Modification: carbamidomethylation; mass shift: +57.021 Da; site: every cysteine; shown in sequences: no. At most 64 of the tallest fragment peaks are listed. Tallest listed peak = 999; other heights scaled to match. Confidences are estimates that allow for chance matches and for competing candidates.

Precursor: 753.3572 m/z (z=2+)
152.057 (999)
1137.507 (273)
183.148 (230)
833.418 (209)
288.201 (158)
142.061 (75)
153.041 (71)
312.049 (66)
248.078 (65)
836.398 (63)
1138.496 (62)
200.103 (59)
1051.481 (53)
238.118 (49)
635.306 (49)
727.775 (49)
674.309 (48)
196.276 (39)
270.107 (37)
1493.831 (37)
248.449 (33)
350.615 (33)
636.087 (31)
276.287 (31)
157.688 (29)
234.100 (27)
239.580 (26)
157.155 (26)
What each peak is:
  288.201 y2 +IR
  635.306 y5 +TMD
  833.418 y7 +PT
  1137.507 y10 +SGC
  238.118 b3-H2O
Best candidate: GTPISGCPTTMDIR [good, 90%]
Modifications: only the fixed ones; Calculated monoisotopic mass: 1504.7014 Da; Precursor mass error: -1.0 ppm; Bonds covered: 4 of 13; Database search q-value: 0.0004; Source protein: Protein lin-41 (lin-41, Q9U489); Protein positions: 805-818; Order taken from the database: G1-I4, S5-C7, P8-T9, T10-D12, I13-R14

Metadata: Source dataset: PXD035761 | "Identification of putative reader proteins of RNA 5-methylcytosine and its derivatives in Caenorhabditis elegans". Sample from Caenorhabditis elegans. Sample conditions: material: whole worm lysate, RNA bait pulldown; time: gravid adult; medium: NGM plates with E. coli HB101. Peptides were produced with trypsin as the protease. Instrument = Q Exactive. The software merged each recognised isotope cluster into one peak at charge 1.